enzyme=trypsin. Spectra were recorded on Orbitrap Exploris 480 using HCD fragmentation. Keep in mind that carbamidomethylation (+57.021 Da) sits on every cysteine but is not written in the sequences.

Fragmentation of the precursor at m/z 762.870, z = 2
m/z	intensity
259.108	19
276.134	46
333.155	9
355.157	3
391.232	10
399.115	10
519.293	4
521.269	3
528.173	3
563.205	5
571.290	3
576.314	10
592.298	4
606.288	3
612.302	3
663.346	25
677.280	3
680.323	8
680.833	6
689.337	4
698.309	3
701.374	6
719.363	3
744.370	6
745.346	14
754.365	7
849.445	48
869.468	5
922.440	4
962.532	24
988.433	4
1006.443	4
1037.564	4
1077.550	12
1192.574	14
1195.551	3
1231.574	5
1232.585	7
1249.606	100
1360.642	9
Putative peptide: FQGN[Deamidated]DISVSGQFPK
Conf.: 99%
Mods: deamidation on N4
Monoisotopic mass: 1523.7256 Da
Explained intensity: 78%
Bonds covered: 10 of 13
Measured neutral mass: 1523.725 Da
Residues the ladder does not order: S7-V8, F12-K14
Fragment matches:
ion	m/z
y3	391.232
y4	519.293
y5	576.314
y6	663.346
y8	849.445
y9	962.532
y10	1077.550
y11	1192.574
y12	1249.606
y13^2+	689.337
b2	276.134
b3	333.155
b5	563.205
b10	1006.443
y12-H2O	1231.574
y12-NH3	1232.585
y13-H2O^2+	680.323
b2-NH3	259.108
b10-H2O	988.433
precursor-NH3^2+	754.365